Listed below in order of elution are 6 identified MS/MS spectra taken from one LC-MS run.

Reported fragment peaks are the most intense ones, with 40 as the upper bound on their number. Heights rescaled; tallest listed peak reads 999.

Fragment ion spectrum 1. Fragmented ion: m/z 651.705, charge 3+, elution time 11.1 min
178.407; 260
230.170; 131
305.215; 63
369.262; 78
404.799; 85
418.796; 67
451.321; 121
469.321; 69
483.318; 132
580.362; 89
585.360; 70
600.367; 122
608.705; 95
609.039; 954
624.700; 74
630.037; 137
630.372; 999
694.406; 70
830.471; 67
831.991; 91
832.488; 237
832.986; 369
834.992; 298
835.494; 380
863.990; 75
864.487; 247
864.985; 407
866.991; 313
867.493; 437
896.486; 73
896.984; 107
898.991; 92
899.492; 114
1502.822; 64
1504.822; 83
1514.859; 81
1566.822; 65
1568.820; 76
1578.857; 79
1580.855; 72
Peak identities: 305.215 whole tag | 369.262 b1^2+ | 418.796 b2^2+ | 451.321 y1 | 483.318 b3^2+ | 580.362 y2 | 630.372 p-CH4SO^3+ | 694.406 y3
Best match: (tmtpro)-K(tmtpro)VEM(ox)M(ox)NEK(tmtpro)
Est. probability: 0.90

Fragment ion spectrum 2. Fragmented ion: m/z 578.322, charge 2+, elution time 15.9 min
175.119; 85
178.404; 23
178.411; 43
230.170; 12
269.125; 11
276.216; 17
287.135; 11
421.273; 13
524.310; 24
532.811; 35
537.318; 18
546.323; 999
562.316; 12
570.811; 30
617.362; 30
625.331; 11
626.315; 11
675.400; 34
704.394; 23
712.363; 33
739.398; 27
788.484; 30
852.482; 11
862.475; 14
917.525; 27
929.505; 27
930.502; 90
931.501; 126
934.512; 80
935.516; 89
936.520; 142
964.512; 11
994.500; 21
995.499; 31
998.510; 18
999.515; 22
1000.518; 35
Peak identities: 175.119 y1 | 287.135 y2-NH3 | 546.323 p-CH4SO^2+ | 562.316 b3-CH4SO | 617.362 y5 | 626.315 b3 | 675.400 b4-CH4SO | 704.394 y6 | 739.398 b4 | 788.484 b5-CH4SO | 852.482 b5 | 917.525 b6-CH4SO
Best match: (tmtpro)-M(ox)SSLLER
Est. probability: 0.90

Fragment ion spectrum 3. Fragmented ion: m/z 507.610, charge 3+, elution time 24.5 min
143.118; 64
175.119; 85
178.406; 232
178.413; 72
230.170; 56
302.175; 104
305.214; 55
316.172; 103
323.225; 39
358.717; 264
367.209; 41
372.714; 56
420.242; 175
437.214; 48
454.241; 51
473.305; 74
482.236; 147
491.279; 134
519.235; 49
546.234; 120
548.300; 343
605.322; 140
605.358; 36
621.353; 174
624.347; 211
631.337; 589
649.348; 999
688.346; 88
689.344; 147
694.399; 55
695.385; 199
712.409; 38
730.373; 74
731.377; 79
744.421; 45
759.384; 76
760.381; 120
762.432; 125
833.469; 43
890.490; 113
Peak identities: 175.119 y1 | 305.214 whole tag | 316.172 y5^2+ | 420.242 b1 | 631.337 y5 | 760.381 y6 | 890.490 b5
Best match: (tmtpro)-DDILEILDDR
Est. probability: 0.85

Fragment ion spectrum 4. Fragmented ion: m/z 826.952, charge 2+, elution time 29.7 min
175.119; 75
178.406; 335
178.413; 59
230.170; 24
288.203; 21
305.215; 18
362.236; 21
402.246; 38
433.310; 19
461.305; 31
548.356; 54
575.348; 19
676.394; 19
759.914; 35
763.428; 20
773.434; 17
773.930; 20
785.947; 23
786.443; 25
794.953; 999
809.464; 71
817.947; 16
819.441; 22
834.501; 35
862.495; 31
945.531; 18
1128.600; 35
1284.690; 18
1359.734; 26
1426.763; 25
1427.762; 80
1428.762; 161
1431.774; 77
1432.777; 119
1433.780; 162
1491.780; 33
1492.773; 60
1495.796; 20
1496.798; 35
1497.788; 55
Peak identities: 175.119 y1 | 288.203 y2 | 305.215 whole tag | 362.236 b1 | 402.246 y3 | 433.310 a2 | 461.305 b2 | 575.348 b3 | 676.394 b4 | 763.428 b5 | 794.953 p-CH4SO^2+ | 817.947 p-H2O^2+ | 834.501 a6 | 862.495 b6 | 945.531 b7-CH4SO | 1128.600 y10-CH4SO
Best match: (tmtpro)-GVNTSVM(ox)LENLR
Est. probability: 0.90

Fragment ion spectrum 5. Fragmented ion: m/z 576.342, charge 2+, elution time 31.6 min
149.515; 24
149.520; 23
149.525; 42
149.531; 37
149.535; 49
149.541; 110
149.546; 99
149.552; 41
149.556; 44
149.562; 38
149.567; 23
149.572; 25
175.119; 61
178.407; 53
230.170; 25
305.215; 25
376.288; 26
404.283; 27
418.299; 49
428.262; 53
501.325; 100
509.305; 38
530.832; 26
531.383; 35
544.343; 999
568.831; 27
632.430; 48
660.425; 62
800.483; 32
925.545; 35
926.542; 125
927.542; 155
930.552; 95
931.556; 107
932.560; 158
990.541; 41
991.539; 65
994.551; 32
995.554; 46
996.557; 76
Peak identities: 175.119 y1 | 305.215 whole tag | 418.299 b1 | 428.262 y4-CH4SO | 531.383 b2 | 544.343 p-CH4SO^2+ | 632.430 a3 | 660.425 b3 | 800.483 b5-CH4SO
Best match: (tmtpro)-LLEM(ox)GLR
Est. probability: 0.90

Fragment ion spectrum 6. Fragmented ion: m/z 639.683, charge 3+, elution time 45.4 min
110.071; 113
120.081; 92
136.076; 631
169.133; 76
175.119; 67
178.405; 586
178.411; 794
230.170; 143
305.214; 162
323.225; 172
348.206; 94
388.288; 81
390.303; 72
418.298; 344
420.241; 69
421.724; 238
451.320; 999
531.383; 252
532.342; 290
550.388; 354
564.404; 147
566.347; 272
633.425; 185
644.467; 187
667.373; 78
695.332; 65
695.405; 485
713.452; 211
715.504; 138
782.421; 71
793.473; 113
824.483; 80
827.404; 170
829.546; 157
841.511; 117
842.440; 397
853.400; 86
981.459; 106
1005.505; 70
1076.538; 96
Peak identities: 136.076 immonium Y | 305.214 whole tag | 390.303 a1 | 418.298 b1 | 451.320 y1 | 532.342 b2 | 550.388 y2 | 695.405 b3 | 713.452 y3 | 824.483 y4-NH3 | 841.511 y4 | 842.440 b4 | 1005.505 b5 | 1076.538 b6
Best match: (tmtpro)-INYM(ox)YAQYVK(tmtpro)
Est. probability: 0.99

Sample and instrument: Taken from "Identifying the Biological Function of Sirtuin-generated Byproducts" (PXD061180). Biological source: Homo sapiens. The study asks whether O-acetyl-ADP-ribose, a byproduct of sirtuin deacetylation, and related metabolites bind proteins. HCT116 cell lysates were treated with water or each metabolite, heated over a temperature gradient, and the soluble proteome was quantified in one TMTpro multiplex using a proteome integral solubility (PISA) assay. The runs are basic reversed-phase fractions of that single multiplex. Experimental condition: strain: HCT116; material: cell lysate; extract: soluble fraction after 48-58 °C heat gradient; multiplexed treatments: water control, O-acetyl-ADP-ribose, ADP-ribose, nicotinamide, NAD, AMP (1 mM each). Digestion was done with trypsin. Spectra were recorded on Orbitrap Fusion Lumos using HCD fragmentation.